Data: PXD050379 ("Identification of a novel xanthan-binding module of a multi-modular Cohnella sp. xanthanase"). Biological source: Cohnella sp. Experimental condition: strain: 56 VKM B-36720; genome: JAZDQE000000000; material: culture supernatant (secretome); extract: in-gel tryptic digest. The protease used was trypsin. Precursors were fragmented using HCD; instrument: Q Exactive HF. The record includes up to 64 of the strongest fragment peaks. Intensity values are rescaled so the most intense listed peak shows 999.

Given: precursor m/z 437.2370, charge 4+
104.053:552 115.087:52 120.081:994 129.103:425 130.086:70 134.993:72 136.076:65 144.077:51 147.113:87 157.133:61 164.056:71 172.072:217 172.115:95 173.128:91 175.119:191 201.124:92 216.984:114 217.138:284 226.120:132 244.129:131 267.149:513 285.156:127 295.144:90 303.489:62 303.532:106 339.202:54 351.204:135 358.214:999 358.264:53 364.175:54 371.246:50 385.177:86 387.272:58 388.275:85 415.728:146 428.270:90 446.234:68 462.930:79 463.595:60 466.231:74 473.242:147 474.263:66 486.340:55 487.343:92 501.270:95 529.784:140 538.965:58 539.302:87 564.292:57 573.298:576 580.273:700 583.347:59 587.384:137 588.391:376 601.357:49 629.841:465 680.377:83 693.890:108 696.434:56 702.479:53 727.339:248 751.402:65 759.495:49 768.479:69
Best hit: MLDKISLDDIRPSSR - confident, 99%
Molecular formula: C73H128N22O25S
Precursor error: +2.7 ppm
Cleavages seen: 11 of 14
Observed mass: 1744.919 Da
Order not shown by the fragments: I10-R11, P12-S14
Ion assignments: 358.21 y6++ | 573.30 y10++ | 104.05 imm(M) | 629.84 y11++ | 217.14 a2 | 175.12 y1 | 473.24 y8++ | 415.73 y7++ | 529.78 y9++ | 693.89 y12++ | 501.27 y13+++ | 539.30 y14+++ 13C | 462.93 y12+++ | 446.23 y4 | 751.40 y13++ | 538.97 y14+++ | 564.29 b10-NH3++
Another precursor seems to contribute: NGLTVLVR, 2+, precursor 436.27. Ions: 172.07 b2 | 285.16 b3 | 387.27 y3 | 486.34 y4 | 587.38 y5